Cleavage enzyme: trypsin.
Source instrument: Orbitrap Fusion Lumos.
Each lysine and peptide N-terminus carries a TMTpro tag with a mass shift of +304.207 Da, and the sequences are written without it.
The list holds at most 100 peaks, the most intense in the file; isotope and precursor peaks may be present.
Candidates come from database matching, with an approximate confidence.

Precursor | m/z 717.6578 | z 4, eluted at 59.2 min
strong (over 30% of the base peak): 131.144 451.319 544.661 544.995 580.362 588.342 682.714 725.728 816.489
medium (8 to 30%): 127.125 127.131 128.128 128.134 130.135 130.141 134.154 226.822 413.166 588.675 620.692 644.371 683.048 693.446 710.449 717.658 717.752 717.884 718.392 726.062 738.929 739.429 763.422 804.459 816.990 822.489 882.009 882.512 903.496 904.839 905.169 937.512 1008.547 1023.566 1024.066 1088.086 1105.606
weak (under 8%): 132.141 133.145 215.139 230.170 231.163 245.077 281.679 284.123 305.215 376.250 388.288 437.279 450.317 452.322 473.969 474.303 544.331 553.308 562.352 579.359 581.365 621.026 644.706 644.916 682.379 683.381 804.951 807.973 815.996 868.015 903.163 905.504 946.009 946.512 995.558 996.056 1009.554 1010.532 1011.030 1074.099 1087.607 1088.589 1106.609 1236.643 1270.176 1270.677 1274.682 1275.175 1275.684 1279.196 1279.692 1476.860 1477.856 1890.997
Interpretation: RLVAEKNPDMPADELEK
Assignment confidence: confident, 99%
Mods: only the fixed ones
Molecular formula: C107[13C]21H214N26[15N]6O38S
Calculated monoisotopic mass: 2866.6044 Da
Mass error: -0.8 ppm
Bond coverage: 11 of 16
Order not fixed by the main ion series: L2-E5, K6-N7, P8-D9
Explained peaks: 451.32 y1, 580.36 y2, 693.45 y3, 822.49 y4, 937.51 y5, 1008.55 y6, 1105.61 y7, 553.31 y7++, 1236.64 y8, 231.16 b1++, 437.28 b5++, 710.45 b7++, 473.97 b7+++, 816.49 b9++, 544.66 b9+++, 882.01 b10++, 588.34 b10+++, 620.69 b11+++, 644.37 b12+++, 1023.57 b13++, 682.71 b13+++, 1088.09 b14++, 725.73 b14+++, 763.42 b15+++, 562.35 y2-H2O, 281.68 y2-H2O++, 644.92 b6-NH3++, 807.97 b9-NH3++, 717.66 parent++++, 245.08 DE internal, 284.12 PAD internal, 413.17 PADE internal, 305.22 intact tag, 127.13 tag reporter, 127.13 tag reporter, 128.13 tag reporter, 128.13 tag reporter, 130.14 tag reporter, 130.14 tag reporter, 131.14 tag reporter, 132.14 tag reporter, 133.15 tag reporter, 134.15 tag reporter, 452.32 y1 iso1, 474.30 b7+++ iso1, 545.00 b9+++ iso1, 581.37 y2 iso1, 588.68 b10+++ iso1, 621.03 b11+++ iso1, 644.71 b12+++ iso1, 683.05 b13+++ iso1, 683.38 b13+++ iso2, 726.06 b14+++ iso1, 816.99 b9++ iso1, 882.51 b10++ iso1, 1009.55 y6 iso1, 1024.07 b13++ iso1, 1088.59 b14++ iso1, 1106.61 y7 iso1